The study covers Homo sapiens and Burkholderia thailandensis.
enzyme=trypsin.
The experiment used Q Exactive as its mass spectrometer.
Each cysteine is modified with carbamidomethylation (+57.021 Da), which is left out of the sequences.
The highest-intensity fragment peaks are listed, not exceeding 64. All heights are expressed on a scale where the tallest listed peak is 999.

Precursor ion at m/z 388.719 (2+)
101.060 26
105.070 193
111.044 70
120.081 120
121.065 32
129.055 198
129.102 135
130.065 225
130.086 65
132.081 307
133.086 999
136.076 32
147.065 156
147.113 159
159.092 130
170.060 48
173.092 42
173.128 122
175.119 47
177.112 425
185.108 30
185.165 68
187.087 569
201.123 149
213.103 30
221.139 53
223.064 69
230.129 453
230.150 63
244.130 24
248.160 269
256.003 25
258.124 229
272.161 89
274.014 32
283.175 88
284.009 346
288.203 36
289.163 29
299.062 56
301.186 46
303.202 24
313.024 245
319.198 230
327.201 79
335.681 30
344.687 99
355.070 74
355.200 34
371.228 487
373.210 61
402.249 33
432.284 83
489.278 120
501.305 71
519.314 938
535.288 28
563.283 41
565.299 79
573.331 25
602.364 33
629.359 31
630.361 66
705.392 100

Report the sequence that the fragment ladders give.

The precursor's neutral mass is 775.423 Da, given m/z 388.719 and charge 2+.

y series, read from the C-terminus, beginning at water plus a proton (19.018):
y1 147.113: +128.095 = K
y2 248.160: +101.047 = T
y3 319.198: +71.038 = A
y4 432.284: +113.086 = L/I
y5 519.314: +87.030 = S
y6 705.392: +186.078 = W
The whole peptide (MH+) lies 71.04 above the last y ion, matching A

The spectrum matches AWSLATK, whose calculated mass is 775.423 Da. These steps cannot tell L from I.

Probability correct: 0.99
Fragment ions: 519.31 -> y5, 230.13 -> a2, 248.16 -> y2, 319.20 -> y3, 258.12 -> b2, 147.11 -> y1, 129.10 -> y1-H2O, 159.09 -> immonium W, 705.39 -> y6, 344.69 -> y6-NH3++, 272.16 -> internal SLA, 432.28 -> y4, 501.31 -> y5-H2O, 130.09 -> y1-NH3, 230.15 -> y2-H2O, 373.21 -> internal SLAT, 301.19 -> y3-H2O